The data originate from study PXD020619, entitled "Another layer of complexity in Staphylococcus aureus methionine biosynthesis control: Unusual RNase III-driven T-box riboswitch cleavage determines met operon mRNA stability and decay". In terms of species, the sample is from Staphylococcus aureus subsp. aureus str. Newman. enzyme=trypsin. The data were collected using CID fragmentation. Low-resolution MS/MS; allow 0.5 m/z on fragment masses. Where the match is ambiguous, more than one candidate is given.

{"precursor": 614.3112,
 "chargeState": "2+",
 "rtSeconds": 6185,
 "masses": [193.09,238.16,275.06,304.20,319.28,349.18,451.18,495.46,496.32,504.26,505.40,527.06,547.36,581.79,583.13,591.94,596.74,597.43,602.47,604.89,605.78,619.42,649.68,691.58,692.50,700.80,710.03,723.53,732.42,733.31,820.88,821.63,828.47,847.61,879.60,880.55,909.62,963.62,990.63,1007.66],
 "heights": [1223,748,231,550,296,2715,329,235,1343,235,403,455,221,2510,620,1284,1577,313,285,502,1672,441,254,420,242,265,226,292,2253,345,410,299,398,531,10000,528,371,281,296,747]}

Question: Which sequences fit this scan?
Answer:
  [Carbamidomethyl]-YQFLNWATK: good, 85%

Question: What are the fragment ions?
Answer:
ion	m/z
y3	319.28
y4	505.40
y5	619.42
y6	732.42
y7	879.60
y8	1007.66
b2	349.18
b3	496.32
b5	723.53
b6	909.62
y5-NH3	602.47
y8-NH3	990.63
b7-NH3	963.62
a1	193.09
y6 iso1	733.31
y7 iso1	880.55